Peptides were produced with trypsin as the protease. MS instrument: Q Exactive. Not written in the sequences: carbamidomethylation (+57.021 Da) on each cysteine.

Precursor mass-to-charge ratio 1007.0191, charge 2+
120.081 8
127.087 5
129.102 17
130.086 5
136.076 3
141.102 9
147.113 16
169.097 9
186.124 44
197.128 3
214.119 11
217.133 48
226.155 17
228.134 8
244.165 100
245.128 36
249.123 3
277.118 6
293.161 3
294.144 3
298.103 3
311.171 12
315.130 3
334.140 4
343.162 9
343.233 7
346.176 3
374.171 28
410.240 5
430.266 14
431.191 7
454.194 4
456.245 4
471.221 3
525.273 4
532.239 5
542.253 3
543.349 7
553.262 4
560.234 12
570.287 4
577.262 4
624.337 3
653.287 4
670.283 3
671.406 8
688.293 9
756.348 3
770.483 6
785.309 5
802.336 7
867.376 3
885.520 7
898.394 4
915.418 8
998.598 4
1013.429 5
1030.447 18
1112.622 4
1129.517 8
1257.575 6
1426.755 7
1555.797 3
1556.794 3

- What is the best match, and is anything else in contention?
  NVPFEGEQNLDVQISVPK
ID confidence: 0.99
Also possible: none in contention

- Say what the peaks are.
  244.17 (y2+); 217.13 (int. PF-CO); 186.12 (a2+); 245.13 (int. PF); 374.17 (int. PFE); 129.10 (y1-H2O+); 226.16 (y2-H2O+); 147.11 (y1+); 430.27 (y4+); 311.17 (b3+); 560.23 (int. PFEGE); 214.12 (b2+); 688.29 (int. PFEGEQ); 343.16 (int. NLD); 228.13 (int. NL); 120.08 (F immonium); 671.41 (y6+); 431.19 (int. PFEG); 343.23 (y3+); 543.35 (y5+); 1426.76 (y13+); 277.12 (int. FE); 770.48 (y7+); 130.09 (y1-NH3+); 1112.62 (y10+); 334.14 (int. FEG); 456.25 (int. LDVQ); 294.14 (b3-NH3+); 249.12 (int. FE-CO); 1556.79 (y14+ iso1); 471.22 (int. QNLD); 293.16 (b3-H2O+); 315.13 (int. GEQ); 197.13 (int. VP); 1555.80 (y14+)

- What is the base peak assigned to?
  m/z 244.165 is identified as y2+, representing the last 2 residues (PK), charge 1+.

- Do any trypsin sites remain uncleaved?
  None.